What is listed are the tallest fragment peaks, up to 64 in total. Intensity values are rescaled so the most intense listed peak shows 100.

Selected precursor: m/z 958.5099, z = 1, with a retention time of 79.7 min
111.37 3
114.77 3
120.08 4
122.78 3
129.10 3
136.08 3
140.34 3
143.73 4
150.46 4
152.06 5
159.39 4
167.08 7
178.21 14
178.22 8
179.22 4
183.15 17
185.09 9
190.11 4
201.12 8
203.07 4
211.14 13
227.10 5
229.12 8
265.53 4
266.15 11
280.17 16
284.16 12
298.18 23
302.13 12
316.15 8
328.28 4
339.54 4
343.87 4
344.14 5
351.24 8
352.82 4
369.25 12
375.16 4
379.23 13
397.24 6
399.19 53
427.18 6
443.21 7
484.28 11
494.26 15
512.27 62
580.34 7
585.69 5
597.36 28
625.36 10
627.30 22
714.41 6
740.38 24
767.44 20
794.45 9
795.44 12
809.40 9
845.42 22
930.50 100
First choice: LPSVDLDSL [0.75] / LPSVDIDSI [0.25]
Precursor neutral mass: 957.503 Da
Identified fragments (top candidate): [(183.15, "a2"), (201.12, "y2-H2O"), (211.14, "b2"), (266.15, "internal PSV-H2O"), (284.16, "internal PSV"), (298.18, "b3"), (302.13, "internal SVD"), (316.15, "y3-H2O"), (344.14, "internal DLD"), (369.25, "a4"), (379.23, "b4-H2O"), (397.24, "b4"), (399.19, "internal PSVD"), (443.21, "internal VDLD"), (484.28, "a5"), (494.26, "b5-H2O"), (512.27, "b5"), (597.36, "a6"), (625.36, "b6"), (627.30, "internal PSVDLD"), (740.38, "b7"), (809.40, "b8-H2O"), (845.42, "y8")]

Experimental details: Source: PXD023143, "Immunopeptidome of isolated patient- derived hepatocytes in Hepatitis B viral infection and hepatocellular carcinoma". Organism: Homo sapiens. Recorded for this sample: extract: HLA-I bound peptides (immunoprecipitation). No protease was used to prepare these peptides. Instrument used: Orbitrap Fusion Lumos. Fragmentation used: HCD.